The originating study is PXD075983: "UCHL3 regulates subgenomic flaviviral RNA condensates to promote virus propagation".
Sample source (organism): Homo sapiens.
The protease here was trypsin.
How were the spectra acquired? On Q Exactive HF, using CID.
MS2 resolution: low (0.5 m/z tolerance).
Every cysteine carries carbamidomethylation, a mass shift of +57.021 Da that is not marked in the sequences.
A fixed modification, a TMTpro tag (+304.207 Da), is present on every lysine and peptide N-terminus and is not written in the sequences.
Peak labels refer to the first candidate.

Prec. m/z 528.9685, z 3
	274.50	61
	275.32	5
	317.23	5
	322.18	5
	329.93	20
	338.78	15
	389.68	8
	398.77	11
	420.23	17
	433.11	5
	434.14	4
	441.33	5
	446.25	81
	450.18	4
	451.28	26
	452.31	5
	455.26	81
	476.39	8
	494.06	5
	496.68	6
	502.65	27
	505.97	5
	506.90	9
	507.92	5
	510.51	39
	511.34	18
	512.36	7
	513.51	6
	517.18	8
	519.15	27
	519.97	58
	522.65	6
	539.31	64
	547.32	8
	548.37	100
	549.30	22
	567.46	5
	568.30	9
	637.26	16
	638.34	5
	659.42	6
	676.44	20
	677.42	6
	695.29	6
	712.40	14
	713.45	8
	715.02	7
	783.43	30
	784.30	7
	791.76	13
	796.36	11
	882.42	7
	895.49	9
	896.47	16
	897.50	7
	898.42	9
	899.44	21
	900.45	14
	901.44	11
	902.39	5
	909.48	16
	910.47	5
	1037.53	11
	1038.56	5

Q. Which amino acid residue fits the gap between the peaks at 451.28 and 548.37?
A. Delta = 97.09; match: proline (P) (residue mass 97.05).

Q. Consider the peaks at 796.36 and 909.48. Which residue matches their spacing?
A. The residue mass of leucine or isoleucine (L/I) is 113.08, which matches the gap of 113.12.

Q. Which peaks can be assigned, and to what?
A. 451.28 y1 +K, 548.37 y2 +P, 676.44 y3 +Q, 338.78 y3 2+, 695.29 b3 +ENM[Oxidation], 796.36 b4 +T, 398.77 b4 2+, 909.48 b5 +L, 455.26 b5 2+, 659.42 y3-NH3, 389.68 b4-H2O 2+, 446.25 y5 2+ or b5-H2O 2+, 510.51 b6-H2O 2+ or y6-H2O 2+, 519.15 b6 2+ or y6 2+, 1037.53 b6 or y6, 452.31 y1 isotope, 549.30 y2 isotope, 910.47 b5 isotope

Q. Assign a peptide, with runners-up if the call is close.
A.
- ENM[Oxidation]TLQPK	0.99

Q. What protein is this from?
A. DNA topoisomerase 2-alpha (TOP2A, P11388), residues 379 to 386; the same sequence is also encoded elsewhere (other genes: 1).